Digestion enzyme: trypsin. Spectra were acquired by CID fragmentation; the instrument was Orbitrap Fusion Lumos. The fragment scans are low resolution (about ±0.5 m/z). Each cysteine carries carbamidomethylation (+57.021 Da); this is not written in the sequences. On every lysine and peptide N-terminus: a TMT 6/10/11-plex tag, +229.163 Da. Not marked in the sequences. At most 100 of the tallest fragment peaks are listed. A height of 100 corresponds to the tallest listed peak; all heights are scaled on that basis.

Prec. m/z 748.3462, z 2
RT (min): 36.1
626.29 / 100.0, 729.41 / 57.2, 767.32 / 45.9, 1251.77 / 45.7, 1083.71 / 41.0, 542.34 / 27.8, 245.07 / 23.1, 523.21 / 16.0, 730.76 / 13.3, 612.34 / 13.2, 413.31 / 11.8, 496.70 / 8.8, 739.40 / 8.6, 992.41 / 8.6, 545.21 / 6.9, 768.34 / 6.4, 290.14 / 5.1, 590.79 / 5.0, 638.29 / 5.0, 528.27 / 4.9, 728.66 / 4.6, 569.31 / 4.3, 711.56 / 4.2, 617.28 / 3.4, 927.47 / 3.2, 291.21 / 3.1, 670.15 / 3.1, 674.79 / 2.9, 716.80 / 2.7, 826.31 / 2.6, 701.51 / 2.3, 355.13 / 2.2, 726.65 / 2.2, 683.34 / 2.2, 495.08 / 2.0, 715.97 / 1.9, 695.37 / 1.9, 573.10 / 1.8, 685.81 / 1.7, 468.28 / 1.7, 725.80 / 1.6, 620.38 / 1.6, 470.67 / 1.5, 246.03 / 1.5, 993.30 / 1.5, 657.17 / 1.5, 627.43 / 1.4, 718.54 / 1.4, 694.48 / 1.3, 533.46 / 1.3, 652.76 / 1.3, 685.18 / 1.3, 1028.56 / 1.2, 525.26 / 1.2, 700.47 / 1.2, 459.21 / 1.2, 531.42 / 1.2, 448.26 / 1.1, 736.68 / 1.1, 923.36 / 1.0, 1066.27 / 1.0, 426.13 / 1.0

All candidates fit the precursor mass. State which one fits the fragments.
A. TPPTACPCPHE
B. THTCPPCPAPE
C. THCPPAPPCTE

(B)

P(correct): 0.99
Fragment assignments: y2 +PE = 245.07; y4 +PA = 413.31; y7 +PPC = 767.32; y8 +C = 927.47; b3 +THT = 569.31; b4 +C = 729.41; b5 +P = 826.31; b7 +PC = 1083.71; b7++ = 542.34; b9 +PA = 1251.77; b9++ = 626.29; b4-H2O = 711.56; a4 = 701.51; precursor-H2O++ = 739.40; y7 13C = 768.34